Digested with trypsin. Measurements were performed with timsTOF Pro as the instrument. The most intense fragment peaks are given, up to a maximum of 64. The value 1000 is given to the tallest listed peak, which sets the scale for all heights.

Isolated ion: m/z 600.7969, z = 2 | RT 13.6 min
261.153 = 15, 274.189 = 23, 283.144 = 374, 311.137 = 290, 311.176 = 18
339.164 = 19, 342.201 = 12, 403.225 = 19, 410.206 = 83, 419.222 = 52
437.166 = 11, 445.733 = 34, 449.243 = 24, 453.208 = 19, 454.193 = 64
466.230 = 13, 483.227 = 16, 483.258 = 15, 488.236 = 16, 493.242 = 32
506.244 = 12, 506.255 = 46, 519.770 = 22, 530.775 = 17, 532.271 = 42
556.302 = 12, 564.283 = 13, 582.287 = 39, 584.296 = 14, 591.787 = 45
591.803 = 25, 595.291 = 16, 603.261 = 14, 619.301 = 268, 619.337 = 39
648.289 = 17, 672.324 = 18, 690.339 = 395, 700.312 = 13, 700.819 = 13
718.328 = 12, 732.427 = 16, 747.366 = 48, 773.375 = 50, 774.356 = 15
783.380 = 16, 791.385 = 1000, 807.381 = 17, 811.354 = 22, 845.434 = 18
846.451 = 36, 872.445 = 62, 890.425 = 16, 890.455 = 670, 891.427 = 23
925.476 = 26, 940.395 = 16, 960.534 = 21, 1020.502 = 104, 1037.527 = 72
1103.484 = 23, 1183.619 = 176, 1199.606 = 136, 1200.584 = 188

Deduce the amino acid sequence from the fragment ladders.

Precursor: m/z 600.7969; charge: 2+; neutral mass: 1199.579 Da.

In the y series, reading runs from the C-terminus and begins at water plus a proton (19.018):
y2 274.189: +255.171 = a gap that may be R + V (this step gives no order)
y3 403.225: +129.036 = E
y4 532.271: +129.046 = E
y5 619.301: +87.030 = S
y6 690.339: +71.038 = A
y7 791.385: +101.046 = T
y8 890.455: +99.070 = V
y9 1037.527: +147.072 = F
Between the last y ion and the whole peptide (MH+): 163.06 = Y

Starting from a proton (1.007), the b series reads from the N-terminus:
b2 311.137: +310.130 = a gap that may be F + Y (this step gives no order)
b3 410.206: +99.069 = V
b5 582.287: +172.081 = a gap that may be A + T (this step gives no order)

Result: YFVTASEE<gap 255.171>, incomplete where a mass is shown.

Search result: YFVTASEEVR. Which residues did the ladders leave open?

255.171 = VR (calculated 255.170)
Total: 1199.582 Da calculated, 1199.579 Da from the precursor.

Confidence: 99%
Annotation:
274.19  y2+
283.14  a2+
311.14  b2+
403.23  y3+
410.21  b3+
445.73  y8++
493.24  b4-H2O+
532.27  y4+
564.28  b5-H2O+
582.29  b5+
591.79  precursor-H2O++
619.30  y5+
672.32  y6-H2O+
690.34  y6+
773.38  y7-H2O+
774.36  y7-NH3+
791.39  y7+
872.45  y8-H2O+
890.46  y8+
1020.50  y9-NH3+
1037.53  y9+
1200.58  precursor+